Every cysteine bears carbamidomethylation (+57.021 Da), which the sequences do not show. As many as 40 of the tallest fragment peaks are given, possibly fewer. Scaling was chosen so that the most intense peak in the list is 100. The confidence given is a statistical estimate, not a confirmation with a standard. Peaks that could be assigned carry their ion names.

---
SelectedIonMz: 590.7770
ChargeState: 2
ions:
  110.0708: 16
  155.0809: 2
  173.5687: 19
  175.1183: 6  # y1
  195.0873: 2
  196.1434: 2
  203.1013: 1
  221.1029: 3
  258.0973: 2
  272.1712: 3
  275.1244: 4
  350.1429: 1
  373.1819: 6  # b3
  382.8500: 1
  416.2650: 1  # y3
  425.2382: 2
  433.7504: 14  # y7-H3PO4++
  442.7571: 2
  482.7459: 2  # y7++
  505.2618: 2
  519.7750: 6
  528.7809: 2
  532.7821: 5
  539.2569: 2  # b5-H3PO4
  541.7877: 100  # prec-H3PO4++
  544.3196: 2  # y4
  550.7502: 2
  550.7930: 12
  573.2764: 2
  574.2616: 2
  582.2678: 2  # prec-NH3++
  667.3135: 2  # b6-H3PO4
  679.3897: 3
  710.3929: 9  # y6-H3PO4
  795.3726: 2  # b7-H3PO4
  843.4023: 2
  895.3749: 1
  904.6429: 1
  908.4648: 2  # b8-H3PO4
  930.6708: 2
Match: TDRPS[Phospho]QQLR, probability 99%
Modified residues: phosphorylation on S5; Mass error: -0.3 ppm; Observed mass: 1179.539 Da

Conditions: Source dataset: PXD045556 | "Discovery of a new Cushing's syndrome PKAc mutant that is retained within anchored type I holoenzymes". The study's record names Escherichia coli and Homo sapiens. Experimental condition: material: purified recombinant PKA catalytic subunit; genotype: PKAc W196G; method: nano-LC C18, Orbitrap Fusion, HCD DDA.